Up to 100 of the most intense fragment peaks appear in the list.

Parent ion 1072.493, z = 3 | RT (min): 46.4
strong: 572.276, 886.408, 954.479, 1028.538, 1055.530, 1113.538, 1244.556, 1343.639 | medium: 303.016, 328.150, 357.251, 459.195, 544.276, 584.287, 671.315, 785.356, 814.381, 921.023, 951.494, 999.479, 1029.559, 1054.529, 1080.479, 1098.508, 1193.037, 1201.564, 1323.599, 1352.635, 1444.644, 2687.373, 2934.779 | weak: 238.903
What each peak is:
584.29  y(5)
671.32  y(6)
785.36  y(7)
886.41  y(8)
999.48  y(9)
1113.54  y(10)
1244.56  y(11)
1343.64  y(12)
328.15  b(3)
459.20  b(4)
572.28  b(5)
814.38  b(7)
1444.64  b(13)
Rank 1: TPEMINQGTNQTEQNGQVMNITNSGHENK picked at isotope +1 (very likely)
Theoretical neutral mass: 3213.4415 Da | Explained intensity: 56% | Bond coverage: 13 of 28 | Protein match: Breast cancer type 1 susceptibility protein (BRCA1, P38398) | Order taken from the database: T1-E3, N6-Q7, G8-E13, Q14-Q17, G25-K29

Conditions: This one is from Homo sapiens. The sample: strain: U2OS; treatment: untreated; time: 0 h; extract: His10-SUMO-2 conjugate purification (denaturing). The digestion used trypsin. MS/MS fragmentation: HCD.